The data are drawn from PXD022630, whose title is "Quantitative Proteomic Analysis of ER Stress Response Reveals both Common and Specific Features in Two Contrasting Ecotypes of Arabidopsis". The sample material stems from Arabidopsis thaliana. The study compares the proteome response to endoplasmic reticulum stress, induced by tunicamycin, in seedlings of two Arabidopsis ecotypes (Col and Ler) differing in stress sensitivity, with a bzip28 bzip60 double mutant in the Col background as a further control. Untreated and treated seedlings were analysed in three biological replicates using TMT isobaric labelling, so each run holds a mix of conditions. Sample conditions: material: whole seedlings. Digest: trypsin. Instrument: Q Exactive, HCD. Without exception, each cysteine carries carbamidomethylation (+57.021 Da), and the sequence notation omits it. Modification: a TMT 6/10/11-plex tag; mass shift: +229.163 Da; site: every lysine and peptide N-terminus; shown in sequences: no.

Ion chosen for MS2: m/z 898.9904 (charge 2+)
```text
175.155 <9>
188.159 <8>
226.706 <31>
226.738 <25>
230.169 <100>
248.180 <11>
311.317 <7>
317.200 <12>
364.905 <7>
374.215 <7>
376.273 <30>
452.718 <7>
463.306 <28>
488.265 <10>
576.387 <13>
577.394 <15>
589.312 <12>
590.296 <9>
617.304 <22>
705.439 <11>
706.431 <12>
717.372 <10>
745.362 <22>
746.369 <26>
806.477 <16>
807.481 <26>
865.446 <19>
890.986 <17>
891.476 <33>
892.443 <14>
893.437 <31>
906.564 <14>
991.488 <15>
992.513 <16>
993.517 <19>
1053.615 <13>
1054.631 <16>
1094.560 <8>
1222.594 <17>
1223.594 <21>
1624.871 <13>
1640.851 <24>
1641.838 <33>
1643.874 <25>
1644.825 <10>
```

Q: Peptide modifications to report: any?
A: None to report.

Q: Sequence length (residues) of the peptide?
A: 12 residues in total.

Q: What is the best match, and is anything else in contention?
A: SGNEQFVTELSK
Match confidence: confident
Alternatives: none

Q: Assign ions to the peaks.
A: 376.273 [y1], 463.306 [y2], 576.387 [y3], 705.439 [y4], 806.477 [y5], 317.200 [b1], 374.215 [b2], 488.265 [b3], 617.304 [b4], 745.362 [b5], 892.443 [b6], 991.488 [b7], 589.312 [a4], 717.372 [a5], 230.169 [whole tag]

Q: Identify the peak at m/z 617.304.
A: m/z 617.304 = b4; the first 4 residues (SGNE), charge 1+.

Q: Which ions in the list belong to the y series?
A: y1, y2, y3, y4 and y5.

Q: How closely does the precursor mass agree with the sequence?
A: Theoretical m/z = 898.9934, thus error = -3.3 ppm.

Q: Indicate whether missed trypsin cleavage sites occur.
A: Zero missed sites.